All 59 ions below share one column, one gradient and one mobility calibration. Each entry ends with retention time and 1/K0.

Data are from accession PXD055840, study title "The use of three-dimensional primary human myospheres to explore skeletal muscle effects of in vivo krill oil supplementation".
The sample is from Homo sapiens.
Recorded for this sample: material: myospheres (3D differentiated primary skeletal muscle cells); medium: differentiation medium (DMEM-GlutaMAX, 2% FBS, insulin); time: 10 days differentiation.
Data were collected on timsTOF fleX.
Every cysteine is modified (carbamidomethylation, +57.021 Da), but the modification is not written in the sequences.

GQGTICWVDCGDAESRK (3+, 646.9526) RT 19.9 min; 1/K0 = 0.858
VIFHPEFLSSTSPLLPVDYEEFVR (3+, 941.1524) RT 41.7 min; 1/K0 = 1.003
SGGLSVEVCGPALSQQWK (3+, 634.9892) RT 30.9 min; 1/K0 = 0.900
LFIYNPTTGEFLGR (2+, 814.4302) RT 36.3 min; 1/K0 = 1.036
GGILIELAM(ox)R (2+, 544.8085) RT 27.1 min; 1/K0 = 0.862
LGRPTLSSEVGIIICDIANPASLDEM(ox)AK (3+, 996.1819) RT 42.0 min; 1/K0 = 0.997
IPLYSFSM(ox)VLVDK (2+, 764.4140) RT 37.0 min; 1/K0 = 1.022
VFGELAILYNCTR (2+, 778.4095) RT 36.4 min; 1/K0 = 1.010
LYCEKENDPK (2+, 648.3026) RT 6.4 min; 1/K0 = 0.902
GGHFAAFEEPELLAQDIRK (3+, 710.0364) RT 30.9 min; 1/K0 = 0.941
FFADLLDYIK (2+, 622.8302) RT 41.9 min; 1/K0 = 0.917
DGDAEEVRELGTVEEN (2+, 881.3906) RT 22.7 min; 1/K0 = 1.038
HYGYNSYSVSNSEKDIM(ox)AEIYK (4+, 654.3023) RT 25.0 min; 1/K0 = 0.887
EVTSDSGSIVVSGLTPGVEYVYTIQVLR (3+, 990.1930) RT 41.9 min; 1/K0 = 1.211
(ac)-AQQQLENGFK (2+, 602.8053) RT 15.2 min; 1/K0 = 0.869
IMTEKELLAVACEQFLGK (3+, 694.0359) RT 38.7 min; 1/K0 = 0.925
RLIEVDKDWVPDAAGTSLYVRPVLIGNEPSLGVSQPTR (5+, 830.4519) RT 34.7 min; 1/K0 = 1.054
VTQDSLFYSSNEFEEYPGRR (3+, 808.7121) RT 28.8 min; 1/K0 = 0.925
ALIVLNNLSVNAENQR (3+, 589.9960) RT 32.1 min; 1/K0 = 0.869
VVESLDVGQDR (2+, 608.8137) RT 17.4 min; 1/K0 = 0.867
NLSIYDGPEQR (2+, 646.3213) RT 20.5 min; 1/K0 = 0.912
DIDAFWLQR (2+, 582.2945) RT 36.3 min; 1/K0 = 0.860
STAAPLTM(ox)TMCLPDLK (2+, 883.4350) RT 32.2 min; 1/K0 = 1.096
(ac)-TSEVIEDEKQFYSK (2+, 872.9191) RT 28.2 min; 1/K0 = 1.090
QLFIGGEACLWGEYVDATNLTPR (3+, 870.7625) RT 41.8 min; 1/K0 = 1.066
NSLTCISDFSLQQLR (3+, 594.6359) RT 35.2 min; 1/K0 = 0.858
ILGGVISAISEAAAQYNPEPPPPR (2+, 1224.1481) RT 41.2 min; 1/K0 = 1.262
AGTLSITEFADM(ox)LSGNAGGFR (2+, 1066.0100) RT 40.2 min; 1/K0 = 1.166
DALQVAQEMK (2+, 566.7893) RT 22.9 min; 1/K0 = 0.865
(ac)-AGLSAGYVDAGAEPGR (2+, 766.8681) RT 12.5 min; 1/K0 = 0.959
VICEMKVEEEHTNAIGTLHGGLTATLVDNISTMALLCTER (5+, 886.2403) RT 39.8 min; 1/K0 = 0.909
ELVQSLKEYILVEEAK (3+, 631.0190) RT 34.6 min; 1/K0 = 0.860
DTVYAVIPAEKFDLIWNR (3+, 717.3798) RT 38.9 min; 1/K0 = 0.925
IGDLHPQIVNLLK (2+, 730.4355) RT 31.5 min; 1/K0 = 1.003
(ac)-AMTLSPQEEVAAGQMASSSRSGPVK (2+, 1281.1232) RT 23.6 min; 1/K0 = 1.252
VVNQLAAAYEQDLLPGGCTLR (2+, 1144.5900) RT 35.4 min; 1/K0 = 1.231
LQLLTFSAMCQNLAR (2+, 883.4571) RT 37.5 min; 1/K0 = 1.088
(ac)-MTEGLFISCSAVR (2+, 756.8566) RT 28.8 min; 1/K0 = 0.993
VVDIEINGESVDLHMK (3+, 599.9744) RT 37.0 min; 1/K0 = 0.858
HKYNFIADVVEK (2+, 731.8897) RT 22.1 min; 1/K0 = 0.971
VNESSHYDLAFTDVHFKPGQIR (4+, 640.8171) RT 26.7 min; 1/K0 = 0.875
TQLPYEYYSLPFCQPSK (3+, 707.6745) RT 35.5 min; 1/K0 = 0.930
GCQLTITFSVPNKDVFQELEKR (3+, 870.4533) RT 34.4 min; 1/K0 = 1.064
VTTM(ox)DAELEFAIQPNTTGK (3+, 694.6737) RT 30.0 min; 1/K0 = 0.924
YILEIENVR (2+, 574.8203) RT 29.0 min; 1/K0 = 0.873
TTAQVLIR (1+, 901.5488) RT 16.7 min; 1/K0 = 1.269
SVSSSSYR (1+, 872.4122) RT 6.1 min; 1/K0 = 1.244
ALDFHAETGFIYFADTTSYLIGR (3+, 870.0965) RT 42.0 min; 1/K0 = 0.992
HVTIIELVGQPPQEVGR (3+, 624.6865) RT 30.0 min; 1/K0 = 0.902
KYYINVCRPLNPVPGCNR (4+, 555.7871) RT 22.1 min; 1/K0 = 0.887
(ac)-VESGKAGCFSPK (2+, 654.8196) RT 17.2 min; 1/K0 = 0.909
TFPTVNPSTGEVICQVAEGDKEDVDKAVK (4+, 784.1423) RT 30.6 min; 1/K0 = 0.965
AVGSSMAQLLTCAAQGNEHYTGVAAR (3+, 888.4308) RT 32.5 min; 1/K0 = 1.037
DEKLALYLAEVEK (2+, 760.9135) RT 36.3 min; 1/K0 = 1.004
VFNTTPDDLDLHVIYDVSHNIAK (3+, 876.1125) RT 36.3 min; 1/K0 = 1.063
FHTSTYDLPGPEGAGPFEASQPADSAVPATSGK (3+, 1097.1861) RT 29.0 min; 1/K0 = 1.052
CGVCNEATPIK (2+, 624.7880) RT 12.6 min; 1/K0 = 0.876
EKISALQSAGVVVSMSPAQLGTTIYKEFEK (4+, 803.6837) RT 39.9 min; 1/K0 = 0.992
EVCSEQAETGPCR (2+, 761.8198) RT 8.3 min; 1/K0 = 0.944